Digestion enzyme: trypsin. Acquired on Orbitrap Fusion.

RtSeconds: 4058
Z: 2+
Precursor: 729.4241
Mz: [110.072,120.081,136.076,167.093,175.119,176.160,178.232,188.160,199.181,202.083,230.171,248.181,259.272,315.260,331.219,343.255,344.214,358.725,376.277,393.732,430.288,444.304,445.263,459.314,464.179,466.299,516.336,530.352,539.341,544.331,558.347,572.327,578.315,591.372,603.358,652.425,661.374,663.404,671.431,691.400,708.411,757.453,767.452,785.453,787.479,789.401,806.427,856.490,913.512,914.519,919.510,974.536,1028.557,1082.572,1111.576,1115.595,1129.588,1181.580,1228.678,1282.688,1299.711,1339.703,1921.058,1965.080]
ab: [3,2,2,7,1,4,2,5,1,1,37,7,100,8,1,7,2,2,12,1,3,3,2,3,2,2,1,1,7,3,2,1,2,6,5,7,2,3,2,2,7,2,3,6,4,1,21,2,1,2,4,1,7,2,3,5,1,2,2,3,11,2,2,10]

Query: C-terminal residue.
K, that is, lysine.

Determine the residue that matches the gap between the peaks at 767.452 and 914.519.
The separation is 147.067, consistent with phenylalanine (F) at residue mass 147.068.

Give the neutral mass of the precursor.
First m/z − 1.00728, then × 2: 1456.834 Da.

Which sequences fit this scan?
(tmt)-ISNFDIYK(tmt)
Probability: 0.99

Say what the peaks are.
120.081: immonium F, 136.076: immonium Y, 230.171: tag ion, 315.260: a1, 343.255: b1, 376.277: y1, 430.288: b2, 464.179: internal SNFD, 516.336: a3, 539.341: y2, 544.331: b3, 652.425: y3, 663.404: a4, 691.400: b4, 767.452: y4, 789.401: b5-NH3, 806.427: b5, 914.519: y5, 919.510: b6, 1028.557: y6, 1082.572: b7, 1115.595: y7

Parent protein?
Putative phage-related protein YobO (yobO, O34433), residues 453 to 460.

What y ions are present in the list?
y1, y2, y3, y4, y5, y6 and y7.

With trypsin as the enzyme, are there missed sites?
No missed cleavages.